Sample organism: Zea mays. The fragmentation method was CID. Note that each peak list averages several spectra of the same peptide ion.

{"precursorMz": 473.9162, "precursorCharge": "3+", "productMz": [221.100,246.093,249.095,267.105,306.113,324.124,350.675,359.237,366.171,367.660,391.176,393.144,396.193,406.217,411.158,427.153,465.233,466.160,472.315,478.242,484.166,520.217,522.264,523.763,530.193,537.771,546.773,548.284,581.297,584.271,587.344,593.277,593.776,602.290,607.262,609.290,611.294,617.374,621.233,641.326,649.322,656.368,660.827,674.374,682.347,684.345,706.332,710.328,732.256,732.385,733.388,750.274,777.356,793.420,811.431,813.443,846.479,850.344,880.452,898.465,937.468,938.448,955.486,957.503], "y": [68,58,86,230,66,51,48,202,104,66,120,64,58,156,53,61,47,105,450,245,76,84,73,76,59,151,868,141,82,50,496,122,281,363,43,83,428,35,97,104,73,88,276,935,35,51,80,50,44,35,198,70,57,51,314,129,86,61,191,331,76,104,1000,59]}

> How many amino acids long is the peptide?
13 amino acid residues.

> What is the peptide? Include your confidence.
1. VVEHGSHSDLLAR, probability 0.99

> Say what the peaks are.
359.24 = y3 | 472.32 = y4 | 587.34 = y5 | 674.37 = y6 | 811.43 = y7 | 406.22 = y7^2 | 898.47 = y8 | 955.49 = y9 | 478.24 = y9^2 | 546.77 = y10^2 | 611.29 = y11^2 | 660.83 = y12^2 | 465.23 = b4 | 522.26 = b5 | 609.29 = b6 | 656.37 = y6-H2O | 793.42 = y7-H2O | 880.45 = y8-H2O | 937.47 = y9-H2O | 938.45 = y9-NH3 | 537.77 = y10-H2O^2 | 602.29 = y11-H2O^2 | 581.30 = a6 | 249.10 = int EH-H2O | 267.11 = int EH | 306.11 = int EHG-H2O | 324.12 = int EHG | 366.17 = int VEH | 411.16 = int EHGS | 427.15 = int SHSD

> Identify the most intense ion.
The ion y9 gives the peak at m/z 955.486; it corresponds to the last 9 residues (GSHSDLLAR), charge 1+.

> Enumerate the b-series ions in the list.
b4, b5 and b6.

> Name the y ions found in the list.
y3, y4, y5, y6, y7, y8, y9, y10, y11 and y12.